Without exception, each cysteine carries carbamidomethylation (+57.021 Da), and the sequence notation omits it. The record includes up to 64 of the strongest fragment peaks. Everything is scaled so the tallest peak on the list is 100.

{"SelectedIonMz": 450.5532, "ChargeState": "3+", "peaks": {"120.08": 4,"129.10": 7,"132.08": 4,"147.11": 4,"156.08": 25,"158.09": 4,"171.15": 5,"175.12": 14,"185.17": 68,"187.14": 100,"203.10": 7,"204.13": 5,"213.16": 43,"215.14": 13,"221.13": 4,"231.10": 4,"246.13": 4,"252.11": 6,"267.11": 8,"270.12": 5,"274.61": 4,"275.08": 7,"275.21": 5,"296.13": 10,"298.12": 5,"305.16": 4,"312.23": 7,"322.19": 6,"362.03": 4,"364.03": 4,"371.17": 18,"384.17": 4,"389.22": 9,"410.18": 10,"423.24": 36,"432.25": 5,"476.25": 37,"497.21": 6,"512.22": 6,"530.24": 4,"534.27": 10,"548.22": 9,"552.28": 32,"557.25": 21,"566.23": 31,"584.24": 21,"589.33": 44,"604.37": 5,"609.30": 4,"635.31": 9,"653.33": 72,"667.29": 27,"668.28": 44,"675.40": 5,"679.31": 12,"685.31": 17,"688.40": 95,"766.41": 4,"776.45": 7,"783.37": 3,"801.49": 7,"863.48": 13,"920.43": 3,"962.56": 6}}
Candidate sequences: {"SAHNSSITETFR": "near certain"}
Monoisotopic mass: 1348.6371 Da; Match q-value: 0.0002; Taxon: Trichoplusia ni; Residues the ladder does not order: S1-H3
Explained peaks: imm(F) = 120.08; y1-NH3 = 158.09; y1 = 175.12; b3 = 296.13; y2-NH3 = 305.16; y2 = 322.19; b4 = 410.18; y3 = 423.24; b5 = 497.21; y4-H2O = 534.27; y4 = 552.28; b6-H2O = 566.23; b6 = 584.24; y5-H2O = 635.31; y5 = 653.33; b7-H2O = 679.31; y6 = 766.41

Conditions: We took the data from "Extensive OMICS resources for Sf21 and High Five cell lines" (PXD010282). The study's record names Spodoptera frugiperda and Trichoplusia ni. Conditions of this sample: strain: High Five; material: cells; extract: tryptic peptides, high pH reversed-phase prefractionated; method: MaxQuant Andromeda peak list, HCD FTMS. The peptides come from proteins digested with trypsin. The software merged each recognised isotope cluster into one peak at charge 1.